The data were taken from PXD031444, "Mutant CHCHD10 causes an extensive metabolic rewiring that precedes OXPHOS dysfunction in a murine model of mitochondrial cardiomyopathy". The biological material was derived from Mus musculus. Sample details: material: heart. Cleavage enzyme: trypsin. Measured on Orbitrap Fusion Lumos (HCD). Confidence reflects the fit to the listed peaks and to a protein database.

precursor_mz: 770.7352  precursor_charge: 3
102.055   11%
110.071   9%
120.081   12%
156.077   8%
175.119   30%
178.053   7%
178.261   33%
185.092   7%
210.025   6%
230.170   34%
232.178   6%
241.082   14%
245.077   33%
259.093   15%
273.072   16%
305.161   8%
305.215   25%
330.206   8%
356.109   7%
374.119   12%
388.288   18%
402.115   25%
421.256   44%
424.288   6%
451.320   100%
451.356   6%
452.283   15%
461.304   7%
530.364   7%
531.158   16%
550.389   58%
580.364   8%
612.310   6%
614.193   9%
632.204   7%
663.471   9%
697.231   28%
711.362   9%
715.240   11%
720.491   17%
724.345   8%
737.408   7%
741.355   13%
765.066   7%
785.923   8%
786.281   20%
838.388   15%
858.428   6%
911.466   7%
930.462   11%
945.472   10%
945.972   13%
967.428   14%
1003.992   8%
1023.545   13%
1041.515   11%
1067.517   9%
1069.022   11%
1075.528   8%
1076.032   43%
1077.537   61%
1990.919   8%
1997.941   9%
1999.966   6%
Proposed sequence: (+304.21)-FC(+57.02)EVAK(+304.21)ENGMDVFR, probability 0.99
Modified residues: a TMTpro tag on the N-terminus, carbamidomethylation on C2 and a TMTpro tag on K6 | Formula: C89[13C]14H162N22[15N]4O29S2 | Theoretical neutral mass: 2309.1794 Da | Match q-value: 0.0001 | Residues the ladder does not order: V4-A5, G9-D11, V12-F13
Peak labels: 102.06 -> imm E; 120.08 -> imm F; 175.12 -> y1+; 305.16 -> y2-NH3+; 305.22 -> tag ion; 421.26 -> y3+; 424.29 -> a1+; 452.28 -> b1+; 612.31 -> b2+; 724.35 -> y6+; 741.36 -> b3+; 765.07 -> p-NH3+++; 838.39 -> y7+; 911.47 -> b5+; 945.47 -> b11++; 945.97 -> b11++ isotope; 967.43 -> y8+